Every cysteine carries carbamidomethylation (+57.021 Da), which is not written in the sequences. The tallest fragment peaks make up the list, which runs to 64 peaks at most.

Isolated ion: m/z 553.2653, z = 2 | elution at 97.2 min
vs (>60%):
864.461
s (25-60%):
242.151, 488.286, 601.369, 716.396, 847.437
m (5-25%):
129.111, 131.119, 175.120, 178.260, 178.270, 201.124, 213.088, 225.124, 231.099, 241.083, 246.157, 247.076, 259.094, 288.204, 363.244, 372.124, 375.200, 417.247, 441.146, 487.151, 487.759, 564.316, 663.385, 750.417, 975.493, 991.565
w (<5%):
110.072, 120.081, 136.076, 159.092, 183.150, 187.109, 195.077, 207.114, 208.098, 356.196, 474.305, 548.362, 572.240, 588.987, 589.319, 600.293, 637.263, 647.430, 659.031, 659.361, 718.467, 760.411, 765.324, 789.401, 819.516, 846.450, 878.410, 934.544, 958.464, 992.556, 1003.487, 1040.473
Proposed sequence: EEMDILEAR
Probability correct: 0.99
Chemical formula: C45H76N12O18S | Theoretical neutral mass: 1104.5121 Da | Error: +3.5 ppm | Backbone bonds with an ion: 7 of 8 | From protein: Ribonuclease D (rnd2, Q2KA38) | Residues: 178-186 | Species: Rhizobium etli | Measured neutral mass: 1104.516 Da | Stretches of unproven order: none
Peak assignments: y1 = 175.120; a2 = 231.099; b2-H2O = 241.083; y2 = 246.157; b2 = 259.094; b3-H2O = 372.124; y3 = 375.200; b4-H2O = 487.151; y4 = 488.286; y5 = 601.369; y6 = 716.396; y7 = 847.437; y8-H2O = 958.464

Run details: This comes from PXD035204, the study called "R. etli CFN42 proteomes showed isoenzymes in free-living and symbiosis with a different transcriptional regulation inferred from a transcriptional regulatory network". The sample is from Rhizobium etli CFN 42. Experimental condition: strain: CFN42; material: bacteroids from root nodules; setting: symbiosis with Phaseolus vulgaris; time: 18 days post-inoculation. Protease used: trypsin. Recorded with HCD fragmentation (instrument: LTQ).